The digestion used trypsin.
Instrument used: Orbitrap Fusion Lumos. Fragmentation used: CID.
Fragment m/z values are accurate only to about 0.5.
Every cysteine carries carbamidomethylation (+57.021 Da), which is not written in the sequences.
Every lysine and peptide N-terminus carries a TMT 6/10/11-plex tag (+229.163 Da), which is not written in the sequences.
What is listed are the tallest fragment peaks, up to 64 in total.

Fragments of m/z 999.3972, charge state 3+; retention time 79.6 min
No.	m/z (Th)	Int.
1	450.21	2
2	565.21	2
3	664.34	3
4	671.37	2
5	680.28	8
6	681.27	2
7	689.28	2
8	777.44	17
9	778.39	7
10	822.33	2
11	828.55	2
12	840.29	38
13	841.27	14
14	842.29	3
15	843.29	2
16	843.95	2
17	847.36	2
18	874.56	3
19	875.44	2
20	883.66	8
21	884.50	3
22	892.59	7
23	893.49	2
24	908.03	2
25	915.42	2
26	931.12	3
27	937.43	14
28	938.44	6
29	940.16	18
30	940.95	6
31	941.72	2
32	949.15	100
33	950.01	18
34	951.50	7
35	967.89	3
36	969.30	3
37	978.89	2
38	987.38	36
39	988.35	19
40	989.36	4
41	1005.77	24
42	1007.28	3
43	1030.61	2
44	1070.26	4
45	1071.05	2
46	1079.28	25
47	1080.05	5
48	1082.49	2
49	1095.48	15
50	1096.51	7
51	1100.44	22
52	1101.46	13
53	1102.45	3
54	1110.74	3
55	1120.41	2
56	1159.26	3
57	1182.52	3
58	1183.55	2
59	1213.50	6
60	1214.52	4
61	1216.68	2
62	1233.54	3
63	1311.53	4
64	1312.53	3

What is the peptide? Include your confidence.
CCNICGTSENDDQLLFCDDCDR [99%]

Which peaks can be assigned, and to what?
y3 (450.21); y4 (565.21); b3 (664.34); y5 (680.28); y5 M+1 (681.27); b4 or y12-H2O^2 (777.44); y6 (840.29); y6 M+1 (841.27); b13^2 (892.59); b5 (937.43); b5 M+1 (938.44); b14-H2O^2 (940.16); b14^2 (949.15); y15^2 (951.50); y7-H2O (969.30); y7 (987.38); y7 M+1 (988.35); b15^2 (1005.77); y17^2 (1030.61); b16^2 (1079.28); b7 (1095.48); b7 M+1 (1096.51); y8 (1100.44); y8 M+1 (1101.46); b8 (1182.52); b8 M+1 (1183.55); y9 (1213.50); y9 M+1 (1214.52); b9 (1311.53); b9 M+1 (1312.53)

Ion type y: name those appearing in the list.
y3, y4, y5, y6, y7, y8, y9, y15 and y17.

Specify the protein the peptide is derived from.
Zinc finger protein ubi-d4 (DPF2, Q92785), residues 329 to 350.